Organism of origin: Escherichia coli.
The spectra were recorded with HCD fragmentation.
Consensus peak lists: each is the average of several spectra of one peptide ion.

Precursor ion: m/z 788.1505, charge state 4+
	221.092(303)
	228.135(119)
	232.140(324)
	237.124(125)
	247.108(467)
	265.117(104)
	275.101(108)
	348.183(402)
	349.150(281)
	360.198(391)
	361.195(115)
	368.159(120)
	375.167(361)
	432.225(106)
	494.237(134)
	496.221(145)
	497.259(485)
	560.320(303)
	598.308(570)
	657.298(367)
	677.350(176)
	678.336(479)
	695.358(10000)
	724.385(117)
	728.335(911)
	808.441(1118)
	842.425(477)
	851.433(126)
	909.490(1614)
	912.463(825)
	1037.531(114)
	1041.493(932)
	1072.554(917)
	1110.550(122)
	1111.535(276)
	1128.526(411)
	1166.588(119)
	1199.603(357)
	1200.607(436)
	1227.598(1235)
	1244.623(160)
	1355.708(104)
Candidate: SRSYYALAESVKNIFGYQYTIPTHQGR (near certain)
Modifications: none | Elemental formula: C143H213N39O42 | Monoisotopic mass: 3148.5730 Da | Matched intensity: 90% | From protein: Tryptophanase (tnaA, P0A853) | Residues: 77-103 | Protein's organism: Escherichia coli
Marked peaks: 232.14 [y_2]; 360.20 [y_3]; 497.26 [y_4]; 598.31 [y_5]; 695.36 [y_6]; 348.18 [y_6++]; 808.44 [y_7]; 909.49 [y_8]; 1072.55 [y_9]; 1200.61 [y_10]; 494.24 [b_4]; 657.30 [b_5]; 728.34 [b_6]; 912.46 [b_8]; 1041.49 [b_9]; 1128.53 [b_10]; 1227.60 [b_11]; 1355.71 [b_12]; 851.43 [b_22+++]; 677.35 [y_6-H2O]; 1199.60 [a_11]; 221.09 [int GY]; 228.14 [int NI]; 237.12 [int YT-CO]; 247.11 [int YT-H2O]; 265.12 [int YT]; 349.15 [int GYQ]; 368.16 [int FGY]; 432.23 [int NIFG]; 496.22 [int FGYQ]; 361.20 [y_3 M+1]